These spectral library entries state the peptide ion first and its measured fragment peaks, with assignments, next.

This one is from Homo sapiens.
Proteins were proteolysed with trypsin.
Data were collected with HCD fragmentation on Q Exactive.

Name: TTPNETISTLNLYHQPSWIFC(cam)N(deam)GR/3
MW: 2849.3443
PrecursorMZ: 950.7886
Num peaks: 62
199.180 8
201.123 19 IS internal
203.101 9 b2
211.144 5
212.103 49 PN internal
214.154 8
215.139 8 TI internal
217.133 5
227.176 8
228.134 22 LN internal
229.115 4
232.141 96 y2
242.150 26
244.093 6 NE internal
247.383 5
258.109 5
258.145 5
266.124 7 HQ internal
269.081 5
292.129 11
313.187 24
327.130 6
341.145 35 PNE internal
341.216 7 LNL internal
347.168 6 y3
385.207 5
386.201 5
398.168 5
407.158 4
409.169 4
413.202 5
424.183 20
425.173 5
437.167 7
440.212 4
442.194 22 TPNE internal
507.197 5 y4
531.293 5
532.326 10
585.275 5
654.263 8 y5
692.352 6
702.336 5
742.392 5
769.403 6
778.069 6
867.398 5
935.470 6
953.437 7 y7
957.476 6
1003.984 7 y16^2
1047.501 27 y17^2
1137.517 100 y9
1154.553 10 y19^2
1227.652 8
1248.560 8 y10-NH3
1265.577 19 y10
1283.602 6
1362.679 25
1402.637 25 y11
1476.728 7
1565.692 9 y12
Match probability: 99%

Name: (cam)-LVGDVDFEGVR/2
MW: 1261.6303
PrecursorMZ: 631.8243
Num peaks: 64
98.097 4
101.071 12
102.055 11 E immonium
104.053 12
110.072 16
115.087 5
120.081 35 F immonium
129.102 38
130.086 8
132.076 3
133.043 5
136.076 20
141.102 4
143.082 4
143.118 100 a1
147.113 12
155.082 3
157.133 4
158.093 4 y1-NH3
159.092 7
169.134 3
171.113 13 b1
173.093 3
173.128 26
175.119 23 y1
183.113 4
185.128 3
185.165 5
186.123 3
187.108 5
187.143 3
197.129 4
197.165 10
199.181 7
200.139 4
201.087 4
201.123 14
204.135 3
213.159 3
215.139 3
219.149 4
226.118 3
227.175 3
229.117 4
242.186 51 a2
243.109 4
248.160 4
257.161 5 y2-NH3
260.197 3
261.090 3
270.182 4 b2
300.154 8
331.208 7 y3
332.126 3
607.320 12 y5
722.340 4 y6
791.458 4
821.415 10 y7
862.493 7
936.438 4 y8
961.575 3
993.463 32 y9
1060.529 5
1092.529 8 y10
Match probability: 90%

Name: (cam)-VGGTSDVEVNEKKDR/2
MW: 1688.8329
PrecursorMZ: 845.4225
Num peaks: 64
129.102 100 a1
159.077 2 GT internal
169.097 2
175.119 26 y1
186.124 10 a2
214.119 29 b2
216.098 4 GGT internal
226.119 3
271.140 14 b3
290.145 8 y2
299.173 2
326.184 3
327.167 4
344.194 3 a4
354.177 5 b4-H2O
361.137 2 GTSD internal
372.188 10 b4
382.136 2
396.189 2
400.146 4
418.156 2
418.240 8 y3
423.199 2
441.210 3 b5-H2O
511.217 3
529.229 2
546.335 10 y4
556.235 4 b6-H2O
558.804 4 y9^2
574.246 17 b6
673.317 3 b7
675.373 3 y5
710.358 2 y12^2
729.865 2 y13-H2O^2
738.865 5 y13^2
747.417 2
758.377 3 b14^2
767.376 8 y14^2
772.399 3 y6-NH3
789.420 17 y6
802.348 5 b8
803.363 2
814.410 2
822.913 3
823.409 5
836.422 4 precursor-H2O^2
836.915 6 precursor-NH3^2
871.467 2 y7-NH3
888.487 17 y7
999.530 3 y8-H2O
1000.524 3
1017.531 22 y8
1116.604 17 y9
1144.536 2
1231.631 12 y10
1233.649 3
1318.658 17 y11
1359.644 3
1419.714 5 y12
1459.720 2 y13-NH3
1476.731 14 y13
1515.739 5 b14
1516.730 6 y14-NH3
1533.750 25 y14
Match probability: 85%